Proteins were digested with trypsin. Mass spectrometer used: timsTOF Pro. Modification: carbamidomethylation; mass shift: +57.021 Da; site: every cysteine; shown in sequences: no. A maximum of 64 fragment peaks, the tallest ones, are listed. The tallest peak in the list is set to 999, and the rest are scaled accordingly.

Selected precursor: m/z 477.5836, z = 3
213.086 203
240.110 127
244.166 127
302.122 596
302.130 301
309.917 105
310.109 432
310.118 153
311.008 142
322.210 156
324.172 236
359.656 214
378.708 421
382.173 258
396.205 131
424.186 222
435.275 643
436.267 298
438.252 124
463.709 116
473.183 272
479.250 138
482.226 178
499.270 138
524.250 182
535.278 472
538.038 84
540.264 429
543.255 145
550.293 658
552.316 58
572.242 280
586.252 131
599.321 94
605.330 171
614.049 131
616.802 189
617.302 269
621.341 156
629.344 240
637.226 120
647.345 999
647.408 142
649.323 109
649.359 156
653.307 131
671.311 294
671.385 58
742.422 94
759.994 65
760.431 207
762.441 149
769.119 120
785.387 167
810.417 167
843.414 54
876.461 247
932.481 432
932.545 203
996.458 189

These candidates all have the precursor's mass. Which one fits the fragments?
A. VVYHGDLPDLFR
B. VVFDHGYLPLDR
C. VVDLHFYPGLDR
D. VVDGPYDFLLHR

Answer: A (VVYHGDLPDLFR). Tally of matched b and y ions: 9 for A, 1 for B, 1 for C and 1 for D.

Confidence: confident, 99%
Fragment matches:
y5 647.345
y4 550.293
y3 435.275
y9^2 535.278
y8 932.481
b6 671.311
y10^2 iso1 617.302
y5-H2O 629.344
y5^2 324.172
y6 760.431
y10^2 616.802
b9 996.458
b4 499.270
b6-H2O 653.307
y6-H2O 742.422